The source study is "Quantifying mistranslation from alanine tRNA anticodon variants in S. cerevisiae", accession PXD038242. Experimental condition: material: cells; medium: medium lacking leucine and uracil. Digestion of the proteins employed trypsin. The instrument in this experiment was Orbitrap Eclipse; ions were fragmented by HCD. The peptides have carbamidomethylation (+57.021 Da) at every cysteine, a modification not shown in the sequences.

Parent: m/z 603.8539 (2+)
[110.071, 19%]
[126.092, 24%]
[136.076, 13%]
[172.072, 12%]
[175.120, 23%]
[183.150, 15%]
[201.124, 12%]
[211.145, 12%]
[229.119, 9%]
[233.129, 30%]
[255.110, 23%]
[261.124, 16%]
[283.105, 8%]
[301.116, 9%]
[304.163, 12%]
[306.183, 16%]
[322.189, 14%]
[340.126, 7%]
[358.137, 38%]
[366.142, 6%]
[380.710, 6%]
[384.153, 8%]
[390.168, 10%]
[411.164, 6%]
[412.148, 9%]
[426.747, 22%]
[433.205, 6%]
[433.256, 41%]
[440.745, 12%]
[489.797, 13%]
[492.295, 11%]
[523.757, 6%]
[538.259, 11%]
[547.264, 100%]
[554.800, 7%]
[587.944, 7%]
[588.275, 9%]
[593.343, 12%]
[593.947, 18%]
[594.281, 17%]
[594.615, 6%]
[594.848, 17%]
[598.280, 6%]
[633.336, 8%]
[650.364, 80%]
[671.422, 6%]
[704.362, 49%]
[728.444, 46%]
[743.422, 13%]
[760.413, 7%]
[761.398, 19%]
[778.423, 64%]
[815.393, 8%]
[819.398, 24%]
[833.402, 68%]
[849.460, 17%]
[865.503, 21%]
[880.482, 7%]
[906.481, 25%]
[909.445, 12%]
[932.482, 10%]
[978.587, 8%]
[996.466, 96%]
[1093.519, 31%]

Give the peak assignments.
y_6 (728.444), y_7++ (433.256), imm K(ac)-NH3 (126.092), y_1 (175.120), y_7 (865.503), imm H (110.071), p-H2O++ (594.848), y_8++ (489.797), a_2 (201.124), b_2 (229.119), y_8 (978.587), y_5 (671.422)

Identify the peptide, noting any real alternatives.
EVLHGNVK(+42.01)IR, very high

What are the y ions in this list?
y1, y5, y6, y7 and y8.